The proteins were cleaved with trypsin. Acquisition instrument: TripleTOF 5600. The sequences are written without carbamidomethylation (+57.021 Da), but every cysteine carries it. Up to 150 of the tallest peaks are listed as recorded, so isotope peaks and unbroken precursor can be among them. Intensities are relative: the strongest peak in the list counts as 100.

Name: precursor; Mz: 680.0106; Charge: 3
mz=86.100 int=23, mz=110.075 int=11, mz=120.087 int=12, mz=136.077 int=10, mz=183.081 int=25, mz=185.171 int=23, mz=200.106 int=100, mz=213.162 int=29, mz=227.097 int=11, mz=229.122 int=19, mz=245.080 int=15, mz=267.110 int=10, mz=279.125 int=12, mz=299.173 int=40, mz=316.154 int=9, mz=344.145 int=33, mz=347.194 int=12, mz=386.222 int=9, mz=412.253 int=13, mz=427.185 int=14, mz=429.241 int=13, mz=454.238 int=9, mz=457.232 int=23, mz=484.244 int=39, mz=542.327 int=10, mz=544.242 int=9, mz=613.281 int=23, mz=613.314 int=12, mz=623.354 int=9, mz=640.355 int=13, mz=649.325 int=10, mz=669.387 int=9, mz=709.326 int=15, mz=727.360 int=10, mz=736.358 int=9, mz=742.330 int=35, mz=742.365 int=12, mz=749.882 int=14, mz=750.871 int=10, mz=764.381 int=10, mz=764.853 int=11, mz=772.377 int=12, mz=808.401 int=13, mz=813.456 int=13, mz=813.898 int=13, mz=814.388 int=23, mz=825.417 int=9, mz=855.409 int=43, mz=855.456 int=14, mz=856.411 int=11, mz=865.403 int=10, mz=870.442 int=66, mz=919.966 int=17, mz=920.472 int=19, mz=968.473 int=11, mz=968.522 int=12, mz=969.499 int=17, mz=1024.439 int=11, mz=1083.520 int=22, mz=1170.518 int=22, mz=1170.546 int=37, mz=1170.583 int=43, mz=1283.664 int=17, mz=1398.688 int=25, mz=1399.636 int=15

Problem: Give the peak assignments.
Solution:
347.194,y(3) +AEK
484.244,y(4) +H
613.281,y(5) +E
742.330,y(6) +E
855.409,y(7) +L
968.522,y(8) +I
1083.520,y(9) +D
1170.546,y(10) +S
1283.664,y(11) +I
1398.688,y(12) +D
813.898,y(14)++ +VE
870.442,y(15)++ +L
919.966,y(16)++ +V
200.106,b(2) +AQ
299.173,b(3) +V
412.253,b(4) +L
640.355,b(6) +VE
267.110,int. EH
344.145,int. VED
457.232,int. LVED
856.411,y(7) isotope
920.472,y(16)++ isotope

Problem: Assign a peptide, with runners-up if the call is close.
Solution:
1. AQVLVEDISDILEEHAEK (almost certain, 99%)

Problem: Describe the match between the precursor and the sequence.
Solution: The m/z should be 680.0161 in theory, so the error is -8.2 ppm.

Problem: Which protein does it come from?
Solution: Rho guanine nucleotide exchange factor 16 (ARHGEF16, Q5VV41), residues 352 to 369.